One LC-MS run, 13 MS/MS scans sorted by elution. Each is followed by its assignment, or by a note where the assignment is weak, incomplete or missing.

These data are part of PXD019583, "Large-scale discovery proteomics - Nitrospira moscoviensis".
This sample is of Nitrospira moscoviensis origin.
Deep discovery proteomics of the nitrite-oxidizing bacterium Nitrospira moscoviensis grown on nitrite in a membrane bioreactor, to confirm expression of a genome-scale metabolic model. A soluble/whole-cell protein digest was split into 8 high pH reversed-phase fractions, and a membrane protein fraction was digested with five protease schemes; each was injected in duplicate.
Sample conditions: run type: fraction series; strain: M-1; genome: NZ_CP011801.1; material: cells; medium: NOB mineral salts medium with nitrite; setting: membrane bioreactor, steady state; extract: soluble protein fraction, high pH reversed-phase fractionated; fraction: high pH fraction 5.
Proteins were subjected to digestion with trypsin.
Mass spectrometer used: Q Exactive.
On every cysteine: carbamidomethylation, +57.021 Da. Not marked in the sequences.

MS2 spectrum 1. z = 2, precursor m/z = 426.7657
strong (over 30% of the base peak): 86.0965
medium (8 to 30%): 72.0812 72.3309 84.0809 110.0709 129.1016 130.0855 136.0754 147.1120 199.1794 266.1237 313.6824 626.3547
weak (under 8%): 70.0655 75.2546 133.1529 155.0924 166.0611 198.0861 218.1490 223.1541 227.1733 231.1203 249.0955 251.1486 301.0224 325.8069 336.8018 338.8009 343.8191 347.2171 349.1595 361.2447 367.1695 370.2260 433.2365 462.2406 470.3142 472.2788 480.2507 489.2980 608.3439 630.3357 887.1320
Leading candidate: LLHQTIK, 0.99
PTMs: none; Matched intensity: 74%; Cleavages seen: 5 of 6; Species: Nitrospira moscoviensis
Assigned peaks: {"imm K-NH3": 84.0809, "imm L/I": 86.0965, "imm H": 110.0709, "y1-H2O": 129.1016, "y1-NH3": 130.0855, "y1": 147.1120, "a2": 199.1794, "int(LH-CO)": 223.1541, "b2": 227.1733, "int(LH)": 251.1486, "int(HQ)": 266.1237, "y5++": 313.6824, "int(HQT-H2O)": 349.1595, "y3": 361.2447, "int(HQT)": 367.1695, "y6++": 370.2260, "y4-NH3": 472.2788, "int(LHQT)": 480.2507, "y4": 489.2980, "y5-H2O": 608.3439, "y5": 626.3547}

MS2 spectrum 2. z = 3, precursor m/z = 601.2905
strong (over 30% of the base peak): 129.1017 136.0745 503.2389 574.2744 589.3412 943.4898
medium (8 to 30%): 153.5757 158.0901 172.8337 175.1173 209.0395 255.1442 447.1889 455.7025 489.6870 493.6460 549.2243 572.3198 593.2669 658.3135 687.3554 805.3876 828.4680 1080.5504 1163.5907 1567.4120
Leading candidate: KGGGEASAHDM[Oxidation]GVPFLGR, 0.60
Assigned peaks: {"y1-NH3": 158.0901, "y1": 175.1173, "b10-NH3++": 447.1889, "b10++": 455.7025, "b12-NH3++": 549.2243, "y5-NH3": 572.3198, "y5": 589.3412, "b8": 658.3135, "b17-H2O++": 805.3876, "y8-CH4SO": 828.4680}

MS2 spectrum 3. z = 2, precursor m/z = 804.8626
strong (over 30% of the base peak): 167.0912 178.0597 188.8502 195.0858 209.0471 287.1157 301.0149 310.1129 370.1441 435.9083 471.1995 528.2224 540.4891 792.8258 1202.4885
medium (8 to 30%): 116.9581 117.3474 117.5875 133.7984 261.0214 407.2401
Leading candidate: LVGHDGMGGSGLGPSHM, 0.90
PTMs: none; Matched intensity: 41%; Cleavages seen: 4 of 16; Species: Nitrospira moscoviensis
Assigned peaks: {"y2": 287.1157, "int(GHD)": 310.1129, "b4": 407.2401, "y4": 471.1995, "y5": 528.2224, "y13": 1202.4885}

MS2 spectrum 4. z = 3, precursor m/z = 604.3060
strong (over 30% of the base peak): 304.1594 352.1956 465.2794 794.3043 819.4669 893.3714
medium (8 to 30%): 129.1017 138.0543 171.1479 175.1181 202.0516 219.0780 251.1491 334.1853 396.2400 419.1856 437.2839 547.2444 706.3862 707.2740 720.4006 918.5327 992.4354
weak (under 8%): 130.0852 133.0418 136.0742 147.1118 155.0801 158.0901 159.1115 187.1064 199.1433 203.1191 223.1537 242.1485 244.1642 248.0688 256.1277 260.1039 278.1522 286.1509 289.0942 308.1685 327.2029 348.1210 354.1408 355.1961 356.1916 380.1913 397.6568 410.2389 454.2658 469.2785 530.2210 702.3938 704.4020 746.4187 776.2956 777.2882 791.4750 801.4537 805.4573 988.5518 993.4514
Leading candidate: ITHIPTGVVVSCQDER, 0.99
PTMs: only the fixed ones; Matched intensity: 76%; Cleavages seen: 11 of 15; Species: Nitrospira moscoviensis
Assigned peaks: {"imm C(cam)": 133.0418, "y1-NH3": 158.0901, "int(VS-CO)": 159.1115, "int(VV-CO)": 171.1479, "y1": 175.1181, "int(VS)": 187.1064, "int(VV)": 199.1433, "int(HI-CO)": 223.1537, "int(SC)": 248.0688, "int(HI)": 251.1491, "int(PTG)": 256.1277, "y2-H2O": 286.1509, "int(CQ)": 289.0942, "y2": 304.1594, "b3-H2O": 334.1853, "b3": 352.1956, "y5++": 354.1408, "int(PTGV)": 355.1961, "y6++": 397.6568, "b8++": 410.2389, "y3": 419.1856, "a4": 437.2839, "int(PTGVV)": 454.2658, "b4": 465.2794, "y4-NH3": 530.2210, "y4": 547.2444, "b7-H2O": 702.3938, "y5": 707.2740, "b7": 720.4006, "y6-H2O": 776.2956, "a8": 791.4750, "y6": 794.3043, "b8-H2O": 801.4537, "b8": 819.4669, "y7": 893.3714, "b9": 918.5327, "y8": 992.4354}

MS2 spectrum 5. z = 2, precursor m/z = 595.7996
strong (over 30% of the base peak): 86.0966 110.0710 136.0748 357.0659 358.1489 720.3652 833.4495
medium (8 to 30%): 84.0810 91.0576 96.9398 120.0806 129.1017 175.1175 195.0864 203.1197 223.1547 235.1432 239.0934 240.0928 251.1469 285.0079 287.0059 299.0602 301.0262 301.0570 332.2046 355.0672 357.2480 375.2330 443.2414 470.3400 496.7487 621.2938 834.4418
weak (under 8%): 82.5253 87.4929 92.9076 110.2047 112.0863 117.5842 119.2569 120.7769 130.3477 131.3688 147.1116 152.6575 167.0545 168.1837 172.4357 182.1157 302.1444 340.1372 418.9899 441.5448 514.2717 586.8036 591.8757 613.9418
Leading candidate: YGHLVMDLSR, 0.99
PTMs: none; Matched intensity: 49%; Cleavages seen: 6 of 9; Species: Nitrospira moscoviensis
Assigned peaks: {"imm L/I": 86.0966, "imm H": 110.0710, "imm R-NH3": 112.0863, "imm Y": 136.0748, "y1": 175.1175, "int(GH)": 195.0864, "int(HL-CO)": 223.1547, "int(HL)": 251.1469, "y5-H2O++": 302.1444, "b3-H2O": 340.1372, "b3": 358.1489, "y3": 375.2330, "y9++": 514.2717, "y5": 621.2938, "y6": 720.3652, "y7": 833.4495}

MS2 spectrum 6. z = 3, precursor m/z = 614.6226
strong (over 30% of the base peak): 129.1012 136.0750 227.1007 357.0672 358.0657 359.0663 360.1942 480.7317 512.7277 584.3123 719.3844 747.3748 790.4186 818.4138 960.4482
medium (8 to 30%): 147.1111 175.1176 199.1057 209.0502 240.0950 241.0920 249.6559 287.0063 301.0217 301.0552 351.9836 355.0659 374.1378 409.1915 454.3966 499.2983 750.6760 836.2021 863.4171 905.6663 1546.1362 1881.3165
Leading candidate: LREQGYAPEM[Oxidation]IEMMK, 0.85
PTMs: oxidation on M10; Matched intensity: 49%; Cleavages seen: 5 of 14
Assigned peaks: {"y1-H2O": 129.1012, "imm Y": 136.0750, "y1": 147.1111, "int(PEM[Oxidation])": 374.1378, "y3": 409.1915, "y8-CH4SO++": 480.7317, "y8++": 512.7277, "b5": 584.3123, "a6": 719.3844, "b6": 747.3748, "a7": 790.4186, "b7": 818.4138, "y8-CH4SO": 960.4482}

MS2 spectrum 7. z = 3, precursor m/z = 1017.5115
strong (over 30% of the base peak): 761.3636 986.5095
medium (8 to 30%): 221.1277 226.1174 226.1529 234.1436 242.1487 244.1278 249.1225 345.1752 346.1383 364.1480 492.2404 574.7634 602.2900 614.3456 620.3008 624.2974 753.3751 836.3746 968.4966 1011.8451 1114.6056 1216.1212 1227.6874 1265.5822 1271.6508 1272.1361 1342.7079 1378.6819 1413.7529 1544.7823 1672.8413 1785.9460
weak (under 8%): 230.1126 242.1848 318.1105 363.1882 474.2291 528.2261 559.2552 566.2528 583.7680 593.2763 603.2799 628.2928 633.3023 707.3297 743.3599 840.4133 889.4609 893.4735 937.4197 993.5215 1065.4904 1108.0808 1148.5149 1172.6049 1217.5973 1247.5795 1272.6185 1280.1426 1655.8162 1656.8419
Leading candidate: FTDKQSETQTVLQMADLKPKPATEESK, 0.99
PTMs: none; Matched intensity: 89%; Cleavages seen: 23 of 26; Species: Nitrospira moscoviensis
Assigned peaks: {"a2": 221.1277, "int(KP)": 226.1529, "int(TQ)": 230.1126, "y2": 234.1436, "int(LQ)": 242.1487, "int(LK)": 242.1848, "int(DK)": 244.1278, "b2": 249.1225, "int(MAD)": 318.1105, "y3-H2O": 345.1752, "b3-H2O": 346.1383, "y3": 363.1882, "b3": 364.1480, "b4-H2O": 474.2291, "b4": 492.2404, "int(PATEE)": 528.2261, "b10-H2O++": 574.7634, "b10++": 583.7680, "y5": 593.2763, "b5-H2O": 602.2900, "b5-NH3": 603.2799, "y11++": 614.3456, "b5": 620.3008, "b11-H2O++": 624.2974, "b11++": 633.3023, "b6": 707.3297, "y7-H2O": 743.3599, "y7": 761.3636, "b7": 836.3746, "y8": 889.4609, "y16++": 893.4735, "b8": 937.4197, "y9-H2O": 968.4966, "y9": 986.5095, "y18++": 993.5215, "precursor-NH3+++": 1011.8451, "b9": 1065.4904, "y20++": 1108.0808, "y10": 1114.6056, "b10-H2O": 1148.5149, "y21++": 1172.6049, "y22++": 1216.1212, "y11": 1227.6874, "b11-H2O": 1247.5795, "b11": 1265.5822, "b23-NH3++": 1271.6508, "b23++": 1280.1426, "y12": 1342.7079, "b12": 1378.6819, "y13": 1413.7529, "y14": 1544.7823, "y15-NH3": 1655.8162, "y15": 1672.8413, "y16": 1785.9460}

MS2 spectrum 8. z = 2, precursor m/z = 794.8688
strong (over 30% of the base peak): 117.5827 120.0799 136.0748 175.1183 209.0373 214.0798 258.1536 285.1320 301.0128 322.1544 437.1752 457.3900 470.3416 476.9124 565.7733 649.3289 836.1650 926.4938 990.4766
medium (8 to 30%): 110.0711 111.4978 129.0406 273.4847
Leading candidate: GSSFGYNNLIVDM[Oxidation]R, 0.90
PTMs: oxidation on M13; Matched intensity: 47%; Cleavages seen: 4 of 13; Species: Nitrospira moscoviensis
Assigned peaks: {"imm F": 120.0799, "imm Y": 136.0748, "y1": 175.1183, "b3-H2O": 214.0798, "y2-CH4SO": 258.1536, "y2": 322.1544, "y3": 437.1752, "y5": 649.3289}

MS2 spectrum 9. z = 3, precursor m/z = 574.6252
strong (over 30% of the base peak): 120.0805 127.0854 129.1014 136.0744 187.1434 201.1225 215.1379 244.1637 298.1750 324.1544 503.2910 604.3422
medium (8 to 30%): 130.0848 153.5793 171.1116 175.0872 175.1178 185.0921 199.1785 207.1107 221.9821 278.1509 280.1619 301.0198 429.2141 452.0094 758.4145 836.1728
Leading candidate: TLSAVEESFGPTGTLGR, 0.90
PTMs: none; Matched intensity: 38%; Cleavages seen: 5 of 16; Species: Nitrospira moscoviensis
Assigned peaks: {"imm F": 120.0805, "y1": 175.1178, "a2": 187.1434, "b2": 215.1379, "y5": 503.2910, "y6": 604.3422, "y8": 758.4145}

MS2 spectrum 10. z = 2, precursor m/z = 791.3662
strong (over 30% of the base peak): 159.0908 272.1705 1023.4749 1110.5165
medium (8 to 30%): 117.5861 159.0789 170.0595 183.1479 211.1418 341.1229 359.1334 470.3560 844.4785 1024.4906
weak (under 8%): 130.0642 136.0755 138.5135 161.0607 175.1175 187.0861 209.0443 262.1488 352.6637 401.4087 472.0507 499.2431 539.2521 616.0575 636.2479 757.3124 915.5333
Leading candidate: GDWISPTFNYEPR, 0.90
PTMs: none; Matched intensity: 50%; Cleavages seen: 4 of 12; Species: Nitrospira moscoviensis
Assigned peaks: {"imm Y": 136.0755, "imm W": 159.0908, "y1": 175.1175, "y2": 272.1705, "b3-H2O": 341.1229, "b3": 359.1334, "y9": 1110.5165}

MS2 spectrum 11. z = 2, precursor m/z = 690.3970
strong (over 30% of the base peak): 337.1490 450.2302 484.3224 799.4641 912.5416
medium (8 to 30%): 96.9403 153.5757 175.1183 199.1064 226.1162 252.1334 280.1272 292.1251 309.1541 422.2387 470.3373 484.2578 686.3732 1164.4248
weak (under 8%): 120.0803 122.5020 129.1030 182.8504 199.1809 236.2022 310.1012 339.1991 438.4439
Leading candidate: EPAGLLLSDPLVR, 0.90
PTMs: none; Matched intensity: 64%; Cleavages seen: 4 of 12; Species: Nitrospira moscoviensis
Assigned peaks: {"y1": 175.1183, "a2": 199.1064, "int(PAG)": 226.1162, "b3-H2O": 280.1272, "b4-H2O": 337.1490, "int(PAGL)": 339.1991, "b5-H2O": 450.2302, "y4": 484.3224, "y7": 799.4641, "y8": 912.5416}

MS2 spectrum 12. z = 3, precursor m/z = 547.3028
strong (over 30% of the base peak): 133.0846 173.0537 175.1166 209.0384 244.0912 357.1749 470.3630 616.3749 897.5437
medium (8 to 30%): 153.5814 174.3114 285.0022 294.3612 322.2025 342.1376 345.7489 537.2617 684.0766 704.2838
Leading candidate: DGALIGESPALTQVLR, 0.90
PTMs: none; Matched intensity: 49%; Cleavages seen: 6 of 15; Species: Nitrospira moscoviensis
Assigned peaks: {"b2": 173.0537, "y1": 175.1166, "b3": 244.0912, "b4": 357.1749, "y5": 616.3749, "y8": 897.5437}

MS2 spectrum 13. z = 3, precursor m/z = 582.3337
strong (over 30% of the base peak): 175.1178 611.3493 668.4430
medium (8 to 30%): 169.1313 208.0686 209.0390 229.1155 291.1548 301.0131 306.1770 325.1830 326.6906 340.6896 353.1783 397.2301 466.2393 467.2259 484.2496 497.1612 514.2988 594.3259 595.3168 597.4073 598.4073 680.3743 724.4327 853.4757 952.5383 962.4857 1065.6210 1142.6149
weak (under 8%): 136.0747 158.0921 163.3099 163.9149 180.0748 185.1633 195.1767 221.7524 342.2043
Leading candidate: QAGINPVLVEIPPLER, 0.99
PTMs: none; Matched intensity: 59%; Cleavages seen: 8 of 15; Species: Nitrospira moscoviensis
Assigned peaks: {"y1-NH3": 158.0921, "y1": 175.1178, "int(VE)": 229.1155, "y5++": 306.1770, "int(INP)": 325.1830, "b4-NH3": 353.1783, "b5-H2O": 466.2393, "b5-NH3": 467.2259, "b5": 484.2496, "y4": 514.2988, "y5-NH3": 594.3259, "y5": 611.3493, "b7": 680.3743, "y6": 724.4327, "y7": 853.4757, "y8": 952.5383, "y9": 1065.6210}